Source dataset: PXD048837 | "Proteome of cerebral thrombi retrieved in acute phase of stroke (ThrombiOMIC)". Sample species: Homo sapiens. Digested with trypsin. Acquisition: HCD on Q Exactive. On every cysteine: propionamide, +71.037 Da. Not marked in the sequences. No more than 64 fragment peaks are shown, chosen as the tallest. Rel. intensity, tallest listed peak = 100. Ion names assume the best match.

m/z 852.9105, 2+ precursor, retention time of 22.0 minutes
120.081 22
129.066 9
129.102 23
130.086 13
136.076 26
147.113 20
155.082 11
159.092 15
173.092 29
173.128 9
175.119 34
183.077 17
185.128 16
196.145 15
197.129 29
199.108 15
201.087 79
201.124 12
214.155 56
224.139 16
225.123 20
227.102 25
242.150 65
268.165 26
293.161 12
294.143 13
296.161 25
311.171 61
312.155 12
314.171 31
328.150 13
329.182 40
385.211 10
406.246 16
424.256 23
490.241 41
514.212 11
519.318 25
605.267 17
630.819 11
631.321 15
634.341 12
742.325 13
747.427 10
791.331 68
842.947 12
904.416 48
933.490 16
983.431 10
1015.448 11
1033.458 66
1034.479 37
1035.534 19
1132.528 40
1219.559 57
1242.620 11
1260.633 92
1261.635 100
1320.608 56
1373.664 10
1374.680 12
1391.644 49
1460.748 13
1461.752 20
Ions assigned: 175.119 = y1 +R; 490.241 = y3 +WE; 605.267 = y4 +D; 791.331 = y6 +GE; 904.416 = y7 +L; 1033.458 = y8 +E; 1132.528 = y9 +V; 1219.559 = y10 +S; 1320.608 = y11 +T; 1391.644 = y12 +A; 201.087 = b2 +EA; 314.171 = b3 +I; 385.211 = b4 +A; 1015.448 = y8-H2O; 183.077 = b2-H2O; 296.161 = b3-H2O; 173.092 = a2; 159.092 = imm(W)
Top hit: EAIATSVELGEDWER - 99%
Modifications: none
Elemental formula: C73H113N19O28
Calculated monoisotopic mass: 1703.8002 Da
Share of listed intensity explained: 39%
Bonds covered: 11 of 14
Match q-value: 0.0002
From protein: Spectrin alpha chain, erythrocytic 1 (SPTA1, P02549)
Residues: 178-192
Protein's organism: Homo sapiens
Apparently also in the isolation window: QLSLPETGELDSATLK (2+, m/z 851.45): 147.113 = y1; 242.150 = b2; 329.182 = b3; 519.318 = y5; 634.341 = y6; 747.427 = y7; 933.490 = y9; 1260.633 = y12; 1460.748 = y14